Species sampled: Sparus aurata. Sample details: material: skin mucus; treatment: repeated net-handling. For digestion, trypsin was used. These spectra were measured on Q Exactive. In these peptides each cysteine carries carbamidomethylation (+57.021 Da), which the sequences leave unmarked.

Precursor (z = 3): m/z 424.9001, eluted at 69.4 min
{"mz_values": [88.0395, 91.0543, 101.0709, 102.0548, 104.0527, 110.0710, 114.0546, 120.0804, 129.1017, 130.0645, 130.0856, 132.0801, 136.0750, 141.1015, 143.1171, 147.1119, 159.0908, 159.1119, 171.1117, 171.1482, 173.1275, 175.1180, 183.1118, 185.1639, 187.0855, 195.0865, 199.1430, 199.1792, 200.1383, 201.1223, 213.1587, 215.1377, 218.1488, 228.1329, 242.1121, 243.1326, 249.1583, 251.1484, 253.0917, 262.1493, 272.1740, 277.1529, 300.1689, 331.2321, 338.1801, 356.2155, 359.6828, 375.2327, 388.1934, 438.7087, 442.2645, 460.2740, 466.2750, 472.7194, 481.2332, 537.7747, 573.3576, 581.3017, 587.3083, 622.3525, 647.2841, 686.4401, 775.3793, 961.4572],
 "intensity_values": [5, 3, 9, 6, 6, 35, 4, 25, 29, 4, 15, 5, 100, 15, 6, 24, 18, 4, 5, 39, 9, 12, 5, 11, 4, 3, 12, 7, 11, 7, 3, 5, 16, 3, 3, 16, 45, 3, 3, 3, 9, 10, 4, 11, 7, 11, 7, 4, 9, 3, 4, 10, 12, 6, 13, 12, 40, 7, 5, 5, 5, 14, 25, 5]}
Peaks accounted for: immonium Y 136.0750, a(2) 171.1482, immonium H 110.0710, y(1)-H2O 129.1017, y(6) 775.3793, y(1) 147.1119, immonium W 159.0908, y(1)-NH3 130.0856, y(7)^2 481.2332, y(3) 466.2750, b(2) 199.1430, y(8)^2 537.7747, internal VL-CO 185.1639, y(6)^2 388.1934, internal LW-CO 272.1740, y(5)^2 359.6828, y(4) 581.3017, y(7)-NH3^2 472.7194, y(7) 961.4572, immonium D 88.0395, y(9)^2 587.3083, internal LW 300.1689, internal VL 213.1587, internal HD 253.0917, internal GH 195.0865
Top candidate: VVLWGHDYRK - very high
Formula: C60H89N17O14
Theoretical neutral mass: 1271.6775 Da
Intensity explained: 53%
Bonds covered: 8 of 9
Protein match: EMAP like 2 (EML2, A0A671WED7)
Location: 468-477
Protein's organism: Sparus aurata
Precursor neutral mass: 1271.678 Da